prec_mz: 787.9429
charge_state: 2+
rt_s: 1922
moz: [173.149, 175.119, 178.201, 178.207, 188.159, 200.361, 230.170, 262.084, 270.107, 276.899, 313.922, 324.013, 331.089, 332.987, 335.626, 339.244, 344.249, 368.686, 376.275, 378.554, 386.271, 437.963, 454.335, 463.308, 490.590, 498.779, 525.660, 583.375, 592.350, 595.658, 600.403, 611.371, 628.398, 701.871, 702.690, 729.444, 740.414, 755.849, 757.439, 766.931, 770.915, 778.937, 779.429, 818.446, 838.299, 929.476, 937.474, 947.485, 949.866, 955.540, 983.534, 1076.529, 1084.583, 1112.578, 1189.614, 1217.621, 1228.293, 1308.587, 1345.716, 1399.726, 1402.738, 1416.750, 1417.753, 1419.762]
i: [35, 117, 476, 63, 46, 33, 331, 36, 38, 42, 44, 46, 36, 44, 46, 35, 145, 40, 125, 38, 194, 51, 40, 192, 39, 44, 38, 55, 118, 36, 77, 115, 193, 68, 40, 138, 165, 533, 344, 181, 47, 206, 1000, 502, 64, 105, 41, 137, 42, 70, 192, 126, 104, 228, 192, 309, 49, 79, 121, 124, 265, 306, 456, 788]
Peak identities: 376.275 y1; 463.308 y2; 592.350 y3; 818.446 y5; 947.485 y6; 1076.529 y7; 1189.614 y8; 386.271 b1; 628.398 b3; 757.439 b4; 983.534 b6; 1112.578 b7; 929.476 y6-18; 611.371 b3-17; 740.414 b4-17; 600.403 a3; 729.444 a4; 955.540 a6; 1084.583 a7; 778.937 precursor-18^2; 779.429 precursor-17^2; 230.170 intact tag
Proposed peptide: (tmt)-RLEEPEESK(tmt)
Match confidence: 99%
Modifications: a TMT 6/10/11-plex tag on the N-terminus and a TMT 6/10/11-plex tag on K9
Formula: C62[13C]8H117N15[15N]2O23
Theoretical neutral mass: 1573.8717 Da
Matched intensity: 48%
Bond coverage: 7 of 8
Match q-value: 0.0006
Stretches of unproven order: P5-E6

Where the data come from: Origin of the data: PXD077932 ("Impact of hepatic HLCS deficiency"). The material is from Mus musculus. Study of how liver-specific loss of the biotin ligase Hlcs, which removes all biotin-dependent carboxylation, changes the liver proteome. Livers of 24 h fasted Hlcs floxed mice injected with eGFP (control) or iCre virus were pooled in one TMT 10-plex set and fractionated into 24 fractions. Enzymatic digestion was performed using trypsin. Recorded with HCD fragmentation (instrument: Orbitrap Fusion Lumos).